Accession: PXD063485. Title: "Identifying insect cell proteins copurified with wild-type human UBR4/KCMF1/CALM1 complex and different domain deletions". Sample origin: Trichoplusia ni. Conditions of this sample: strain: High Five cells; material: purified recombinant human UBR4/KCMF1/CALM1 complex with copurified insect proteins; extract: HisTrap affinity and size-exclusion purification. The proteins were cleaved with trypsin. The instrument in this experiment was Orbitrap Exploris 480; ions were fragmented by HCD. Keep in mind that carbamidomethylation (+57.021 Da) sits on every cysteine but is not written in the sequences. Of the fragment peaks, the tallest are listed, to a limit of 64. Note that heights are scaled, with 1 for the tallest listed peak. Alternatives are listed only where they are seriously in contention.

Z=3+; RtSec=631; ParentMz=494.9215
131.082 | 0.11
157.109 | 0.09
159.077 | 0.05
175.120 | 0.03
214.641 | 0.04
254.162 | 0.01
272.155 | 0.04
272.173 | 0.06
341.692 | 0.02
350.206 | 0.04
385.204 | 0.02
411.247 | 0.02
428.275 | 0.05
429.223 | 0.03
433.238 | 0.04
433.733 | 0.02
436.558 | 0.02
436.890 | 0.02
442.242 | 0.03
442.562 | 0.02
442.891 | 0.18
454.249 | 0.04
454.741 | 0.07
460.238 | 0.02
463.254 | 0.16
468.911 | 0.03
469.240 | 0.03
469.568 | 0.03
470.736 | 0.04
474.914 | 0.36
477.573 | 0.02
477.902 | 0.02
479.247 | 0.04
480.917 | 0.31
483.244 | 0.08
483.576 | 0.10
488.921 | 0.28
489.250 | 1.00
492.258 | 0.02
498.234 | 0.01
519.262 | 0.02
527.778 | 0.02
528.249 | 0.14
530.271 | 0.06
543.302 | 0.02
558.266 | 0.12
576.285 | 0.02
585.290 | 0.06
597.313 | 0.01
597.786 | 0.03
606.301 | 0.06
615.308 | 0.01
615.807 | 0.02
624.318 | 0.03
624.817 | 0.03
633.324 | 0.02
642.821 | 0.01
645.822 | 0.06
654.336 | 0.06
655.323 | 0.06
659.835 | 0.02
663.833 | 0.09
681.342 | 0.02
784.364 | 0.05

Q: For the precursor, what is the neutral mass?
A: It comes to 1481.743 Da, via (m/z − 1.00728) × 3.

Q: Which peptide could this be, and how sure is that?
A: SANREPERDRPR, high

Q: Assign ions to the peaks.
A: 131.082: a2; 157.109: y1-H2O; 159.077: b2; 175.120: y1; 214.641: y3^2+; 254.162: y2-H2O; 272.155: y4^2+; 272.173: y2; 341.692: y5-NH3^2+; 350.206: y5^2+; 411.247: y3-NH3; 428.275: y3; 429.223: b4; 454.249: y7-H2O^2+; 454.741: y7-NH3^2+; 463.254: y7^2+; 470.736: b8^2+; 488.921: prec-H2O^3+; 489.250: prec-NH3^3+; 498.234: int. PERD; 519.262: y8-NH3^2+; 527.778: y8^2+; 528.249: b9^2+; 530.271: a5; 543.302: y4; 558.266: b5; 597.313: y9-NH3^2+; 597.786: b10-NH3^2+; 606.301: b10^2+; 645.822: b11-H2O^2+; 654.336: y10-NH3^2+; 655.323: b6; 784.364: b7

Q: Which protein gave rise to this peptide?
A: Eukaryotic translation initiation factor 3 subunit A (LOC113502878, A0A7E5WI27), residues 1013 to 1024.

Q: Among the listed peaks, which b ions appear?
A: b2, b4, b5, b6, b7, b8, b9 and b10.

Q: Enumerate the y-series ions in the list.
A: y1, y2, y3, y4, y5, y7 and y8.